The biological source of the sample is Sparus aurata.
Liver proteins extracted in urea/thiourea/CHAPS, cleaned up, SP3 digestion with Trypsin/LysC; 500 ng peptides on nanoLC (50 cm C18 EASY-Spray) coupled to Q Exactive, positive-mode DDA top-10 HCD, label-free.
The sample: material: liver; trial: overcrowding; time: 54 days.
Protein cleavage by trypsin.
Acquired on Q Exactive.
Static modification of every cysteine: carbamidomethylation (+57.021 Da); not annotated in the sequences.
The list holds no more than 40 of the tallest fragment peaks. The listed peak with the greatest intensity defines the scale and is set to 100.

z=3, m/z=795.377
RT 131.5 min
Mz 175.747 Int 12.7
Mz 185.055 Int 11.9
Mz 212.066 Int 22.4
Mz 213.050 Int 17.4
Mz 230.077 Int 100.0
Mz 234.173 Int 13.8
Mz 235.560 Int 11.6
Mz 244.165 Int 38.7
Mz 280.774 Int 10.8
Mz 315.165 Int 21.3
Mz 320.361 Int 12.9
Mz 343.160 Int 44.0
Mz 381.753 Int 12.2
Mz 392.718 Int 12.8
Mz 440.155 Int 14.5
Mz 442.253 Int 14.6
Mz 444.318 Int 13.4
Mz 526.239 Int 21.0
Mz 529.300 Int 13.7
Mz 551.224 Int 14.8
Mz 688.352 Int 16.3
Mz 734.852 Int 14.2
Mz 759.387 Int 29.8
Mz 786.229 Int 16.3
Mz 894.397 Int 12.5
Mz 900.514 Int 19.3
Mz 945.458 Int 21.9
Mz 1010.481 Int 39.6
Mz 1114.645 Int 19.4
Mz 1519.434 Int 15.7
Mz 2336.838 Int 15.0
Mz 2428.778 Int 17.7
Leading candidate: DNIVSYYHFSNVWADVETPK
Confidence: probable, 90%
Competing matches: none close
PTMs: none | Molecular formula: C110H154N26O34 | Theoretical neutral mass: 2383.1121 Da | Explained intensity: 49% | Cleavages seen: 6 of 19 | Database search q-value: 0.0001 | Protein's organism: Sparus aurata | Precursor neutral mass: 2383.109 Da
Peaks accounted for:
ion	m/z
y2	244.165
y6	688.352
y7	759.387
y8	945.458
b2	230.077
b3	343.160
b2-H2O	212.066
b2-NH3	213.050
a3	315.165
internal-SYYH	551.224